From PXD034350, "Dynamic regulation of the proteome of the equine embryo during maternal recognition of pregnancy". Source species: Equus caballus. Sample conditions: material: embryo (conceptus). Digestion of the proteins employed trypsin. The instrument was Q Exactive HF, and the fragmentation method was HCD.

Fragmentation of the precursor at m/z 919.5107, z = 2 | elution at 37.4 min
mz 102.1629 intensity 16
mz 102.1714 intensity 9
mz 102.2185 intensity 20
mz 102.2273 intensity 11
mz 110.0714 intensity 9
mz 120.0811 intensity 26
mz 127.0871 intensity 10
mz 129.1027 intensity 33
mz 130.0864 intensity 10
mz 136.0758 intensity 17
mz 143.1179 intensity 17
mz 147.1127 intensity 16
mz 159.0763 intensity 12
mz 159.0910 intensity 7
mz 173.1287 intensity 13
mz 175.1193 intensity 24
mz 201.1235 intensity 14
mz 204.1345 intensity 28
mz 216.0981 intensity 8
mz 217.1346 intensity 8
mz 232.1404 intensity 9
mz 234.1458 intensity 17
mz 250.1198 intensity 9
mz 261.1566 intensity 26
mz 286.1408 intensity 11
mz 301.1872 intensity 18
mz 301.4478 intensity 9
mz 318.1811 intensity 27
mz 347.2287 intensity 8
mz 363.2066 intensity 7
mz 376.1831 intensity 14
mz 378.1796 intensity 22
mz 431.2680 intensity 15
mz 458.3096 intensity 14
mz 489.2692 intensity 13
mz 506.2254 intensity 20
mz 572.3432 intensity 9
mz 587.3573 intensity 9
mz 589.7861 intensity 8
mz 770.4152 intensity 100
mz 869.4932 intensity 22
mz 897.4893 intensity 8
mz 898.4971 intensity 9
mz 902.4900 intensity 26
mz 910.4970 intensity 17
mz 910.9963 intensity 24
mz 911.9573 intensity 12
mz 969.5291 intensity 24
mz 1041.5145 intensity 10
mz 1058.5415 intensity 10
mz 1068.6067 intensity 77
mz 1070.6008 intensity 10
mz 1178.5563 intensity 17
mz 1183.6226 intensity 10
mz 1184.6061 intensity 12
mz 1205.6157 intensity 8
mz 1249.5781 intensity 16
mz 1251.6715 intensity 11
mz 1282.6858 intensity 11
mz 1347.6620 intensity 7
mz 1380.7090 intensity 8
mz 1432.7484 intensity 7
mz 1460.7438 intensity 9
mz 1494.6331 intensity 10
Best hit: [Carbamidomethyl]-RTGAIVDVPVGEELLGR 60%; something else 40%
Measured neutral mass: 1837.007 Da
Annotated peaks:
- y1, 175.1193
- y2, 232.1404
- int VGE, 286.1408
- y4, 458.3096
- y5, 587.3573
- b7, 770.4152
- b8, 869.4932
- prec-H2O 2+, 910.4970
- prec-NH3 2+, 910.9963
- y9, 969.5291
- y10, 1068.6067
- y11, 1183.6226
- b12, 1251.6715
- y12, 1282.6858
- b13, 1380.7090